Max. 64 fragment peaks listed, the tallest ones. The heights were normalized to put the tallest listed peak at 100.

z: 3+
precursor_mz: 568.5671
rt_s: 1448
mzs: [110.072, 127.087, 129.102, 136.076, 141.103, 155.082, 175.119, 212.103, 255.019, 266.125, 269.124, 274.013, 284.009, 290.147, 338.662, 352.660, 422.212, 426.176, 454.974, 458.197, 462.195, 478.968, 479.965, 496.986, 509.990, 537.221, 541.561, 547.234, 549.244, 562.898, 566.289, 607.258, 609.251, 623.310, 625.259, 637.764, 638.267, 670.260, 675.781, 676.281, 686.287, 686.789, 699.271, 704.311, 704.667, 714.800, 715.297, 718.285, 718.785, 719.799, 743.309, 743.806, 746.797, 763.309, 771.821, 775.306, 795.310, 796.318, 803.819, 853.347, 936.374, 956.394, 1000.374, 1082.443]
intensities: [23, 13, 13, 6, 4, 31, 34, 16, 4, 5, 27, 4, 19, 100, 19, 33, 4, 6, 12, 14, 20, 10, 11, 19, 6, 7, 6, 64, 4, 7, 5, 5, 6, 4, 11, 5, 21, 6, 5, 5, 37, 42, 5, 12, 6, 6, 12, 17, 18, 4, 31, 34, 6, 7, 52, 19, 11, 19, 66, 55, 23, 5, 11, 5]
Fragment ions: 175.119 [y1], 290.147 [y2], 462.195 [y4], 625.259 [y5], 796.318 [y7], 853.347 [y8], 1000.374 [y9], 718.285 [y14²⁺], 746.797 [y15²⁺], 775.306 [y16²⁺], 803.819 [y17²⁺], 155.082 [b2], 212.103 [b3], 269.124 [b4], 704.311 [b9], 352.660 [b9²⁺], 426.176 [b10²⁺], 686.287 [y14-CH4SO²⁺], 714.800 [y15-CH4SO²⁺], 743.309 [y16-CH4SO²⁺], 771.821 [y17-CH4SO²⁺], 795.310 [y17-NH3²⁺], 549.244 [b8-H2O], 699.271 [b16-NH3²⁺], 127.087 [a2], 547.234 [precursor-CH4SO³⁺], 562.898 [precursor-NH3³⁺], 110.072 [immonium H], 136.076 [immonium Y], 686.789 [y14-CH4SO²⁺+i], 718.785 [y14²⁺+i], 743.806 [y16-CH4SO²⁺+i]
Assignment: PGGGPGGSHM(ox)GGNYGDDR
How sure: 99%
Other possibilities: n/a
PTMs: oxidation on M10
Theoretical neutral mass: 1702.6754 Da
Backbone bonds with an ion: 11 of 17
Organism: Homo sapiens
Precursor neutral mass: 1702.679 Da

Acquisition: The sample was prepared from Homo sapiens. The fragments were produced by HCD.